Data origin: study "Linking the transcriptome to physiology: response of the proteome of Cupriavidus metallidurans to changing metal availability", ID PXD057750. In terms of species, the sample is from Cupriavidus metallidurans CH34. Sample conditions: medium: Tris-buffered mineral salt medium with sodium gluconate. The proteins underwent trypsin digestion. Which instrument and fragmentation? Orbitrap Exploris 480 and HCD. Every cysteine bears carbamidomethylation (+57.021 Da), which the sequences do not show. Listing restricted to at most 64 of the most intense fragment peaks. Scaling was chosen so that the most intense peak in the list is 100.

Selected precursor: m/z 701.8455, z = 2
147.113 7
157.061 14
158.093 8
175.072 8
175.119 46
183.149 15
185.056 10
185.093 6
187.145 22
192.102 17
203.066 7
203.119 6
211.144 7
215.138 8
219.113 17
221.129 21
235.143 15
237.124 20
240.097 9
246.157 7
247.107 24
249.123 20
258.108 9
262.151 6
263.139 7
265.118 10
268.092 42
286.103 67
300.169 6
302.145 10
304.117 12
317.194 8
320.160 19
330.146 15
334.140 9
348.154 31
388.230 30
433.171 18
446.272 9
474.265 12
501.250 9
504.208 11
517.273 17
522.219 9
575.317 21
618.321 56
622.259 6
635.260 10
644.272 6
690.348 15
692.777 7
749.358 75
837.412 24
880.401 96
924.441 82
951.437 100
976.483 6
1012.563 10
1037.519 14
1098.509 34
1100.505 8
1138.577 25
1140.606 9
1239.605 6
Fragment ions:
ion	m/z
y1 +R	175.119
y2 +S	262.151
y4 +AI	446.272
y5 +E	575.317
y6 +D	690.348
y7 +F	837.412
y8 +S	924.441
y9 +I	1037.519
y10 +T	1138.577
b2 +YT	265.118
y1-17	158.093
b2-18	247.107
b3-18	348.154
a2	237.124
Best candidate: YTTISFDEAISR
Confidence in the match: very high, 99%
Modified residues: none
Elemental formula: C62H95N15O22
Mass error: -0.8 ppm
Bonds covered: 9 of 11
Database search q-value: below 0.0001
Protein: Uridylate kinase (pyrH, Q1LNF6)
Protein's organism: Cupriavidus metallidurans
Observed mass: 1401.676 Da
Another precursor seems to contribute: DSTFAMMTEAAAR, 2+, precursor 701.31. Ions: b2 203.066, y2 246.157, b3 304.117, y3 317.194, y4 388.230, y5 517.273, b5 522.219, y6 618.321, y7 749.358, y8 880.401, y9 951.437, y10 1098.509